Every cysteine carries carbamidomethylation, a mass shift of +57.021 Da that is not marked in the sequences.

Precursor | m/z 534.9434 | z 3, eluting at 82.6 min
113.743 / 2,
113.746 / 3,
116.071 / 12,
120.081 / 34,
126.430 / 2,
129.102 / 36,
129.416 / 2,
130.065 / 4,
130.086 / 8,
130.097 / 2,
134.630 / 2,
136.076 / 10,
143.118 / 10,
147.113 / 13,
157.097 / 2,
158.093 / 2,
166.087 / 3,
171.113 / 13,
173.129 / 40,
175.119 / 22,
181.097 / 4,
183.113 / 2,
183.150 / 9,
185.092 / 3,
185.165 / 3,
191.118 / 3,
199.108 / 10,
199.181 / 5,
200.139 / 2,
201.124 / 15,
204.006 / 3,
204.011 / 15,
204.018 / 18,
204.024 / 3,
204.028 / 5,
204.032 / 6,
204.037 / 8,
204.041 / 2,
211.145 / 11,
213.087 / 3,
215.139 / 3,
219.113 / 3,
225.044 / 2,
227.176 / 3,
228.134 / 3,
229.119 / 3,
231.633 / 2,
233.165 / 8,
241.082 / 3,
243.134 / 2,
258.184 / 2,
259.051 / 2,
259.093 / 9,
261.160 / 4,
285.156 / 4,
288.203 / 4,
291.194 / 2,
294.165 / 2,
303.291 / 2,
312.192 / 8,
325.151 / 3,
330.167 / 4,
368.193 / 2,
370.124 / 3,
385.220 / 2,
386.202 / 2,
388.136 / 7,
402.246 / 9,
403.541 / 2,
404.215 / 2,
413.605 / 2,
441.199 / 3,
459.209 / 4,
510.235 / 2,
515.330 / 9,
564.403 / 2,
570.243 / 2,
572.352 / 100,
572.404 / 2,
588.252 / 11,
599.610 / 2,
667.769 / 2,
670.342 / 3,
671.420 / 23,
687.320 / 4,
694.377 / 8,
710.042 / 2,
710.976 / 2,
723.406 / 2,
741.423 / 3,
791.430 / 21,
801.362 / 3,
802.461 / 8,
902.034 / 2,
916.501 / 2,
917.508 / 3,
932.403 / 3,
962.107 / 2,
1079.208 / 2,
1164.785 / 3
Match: SLEEEVNMVGINLR
How sure: 99%
Modified residues: none; Chemical formula: C67H115N19O24S; Monoisotopic mass: 1601.8083 Da; Precursor mass error: +0.0 ppm; Bond coverage: 12 of 13; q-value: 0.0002; Observed mass: 1601.808 Da
Fragment ions: y1-NH3 (158.093), a2 (173.129), y1 (175.119), b2-H2O (183.113), b2 (201.124), internal GIN (285.156), y2 (288.203), b3 (330.167), internal EEE-H2O (370.124), y3-NH3 (385.220), internal EEE (388.136), y3 (402.246), b4-H2O (441.199), b4 (459.209), y4 (515.330), b5-H2O (570.243), y5 (572.352), b5 (588.252), y6 (671.420), b6 (687.320), b7 (801.362), y7 (802.461), y8 (916.501), y8 13C (917.508), b8 (932.403)

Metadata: Peptides were generated by digestion with trypsin. Data acquired on Q Exactive.